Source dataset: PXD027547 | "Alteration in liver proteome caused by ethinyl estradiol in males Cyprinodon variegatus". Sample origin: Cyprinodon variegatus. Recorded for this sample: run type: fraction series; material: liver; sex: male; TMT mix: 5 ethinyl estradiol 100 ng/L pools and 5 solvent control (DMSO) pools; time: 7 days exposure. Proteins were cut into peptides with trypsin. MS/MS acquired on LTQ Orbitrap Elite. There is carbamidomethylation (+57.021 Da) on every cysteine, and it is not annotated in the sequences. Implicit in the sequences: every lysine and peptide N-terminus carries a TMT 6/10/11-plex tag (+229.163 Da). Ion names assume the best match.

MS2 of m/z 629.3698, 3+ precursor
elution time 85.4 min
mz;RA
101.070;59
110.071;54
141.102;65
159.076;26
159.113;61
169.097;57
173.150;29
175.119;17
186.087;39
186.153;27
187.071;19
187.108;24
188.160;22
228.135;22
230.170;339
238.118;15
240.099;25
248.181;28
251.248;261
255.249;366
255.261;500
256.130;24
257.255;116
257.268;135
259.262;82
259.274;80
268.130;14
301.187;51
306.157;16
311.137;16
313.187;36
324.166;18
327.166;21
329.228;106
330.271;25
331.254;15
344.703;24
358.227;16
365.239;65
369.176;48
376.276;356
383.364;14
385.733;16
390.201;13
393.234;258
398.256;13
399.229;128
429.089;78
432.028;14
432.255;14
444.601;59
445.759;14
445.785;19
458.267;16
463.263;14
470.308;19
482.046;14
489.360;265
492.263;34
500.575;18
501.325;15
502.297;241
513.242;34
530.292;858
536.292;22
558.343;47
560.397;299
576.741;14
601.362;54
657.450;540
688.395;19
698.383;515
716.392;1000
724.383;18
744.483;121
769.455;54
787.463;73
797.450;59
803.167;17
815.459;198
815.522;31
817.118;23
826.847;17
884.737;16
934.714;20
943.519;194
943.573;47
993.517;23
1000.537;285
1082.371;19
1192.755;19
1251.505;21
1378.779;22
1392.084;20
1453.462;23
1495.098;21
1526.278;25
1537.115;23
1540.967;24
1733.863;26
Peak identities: {"376.28": "y1", "489.36": "y2", "560.40": "y3", "657.45": "y4", "329.23": "y4++", "744.48": "y5", "815.52": "y6", "943.57": "y8", "393.23": "b1", "530.29": "b2", "716.39": "b4", "815.46": "b5", "943.52": "b6", "1000.54": "b7", "536.29": "b8++", "698.38": "b4-H2O", "797.45": "b5-H2O", "399.23": "b5-H2O++", "463.26": "b6-H2O++", "492.26": "b7-NH3++", "365.24": "a1", "502.30": "a2", "601.36": "a3", "688.40": "a4", "787.46": "a5", "141.10": "internal PA-CO", "159.08": "internal AS", "159.11": "internal VS-CO", "169.10": "internal PA", "186.09": "internal QG", "187.11": "internal VS", "228.14": "internal VQ", "238.12": "internal ASP-H2O", "256.13": "internal ASP", "306.16": "internal HVS-H2O", "324.17": "internal HVS", "327.17": "internal AASP", "101.07": "imm Q", "110.07": "imm H", "230.17": "intact tag"}
Peptide candidates: {"YHVSVQGAASPALK": "confident, 99%"}
Molecular formula: C80[13C]8H142N20[15N]2O23; Error: +2.6 ppm; Share of listed intensity explained: 70%; Observed mass: 1885.088 Da; Residues the ladder does not order: V3-S4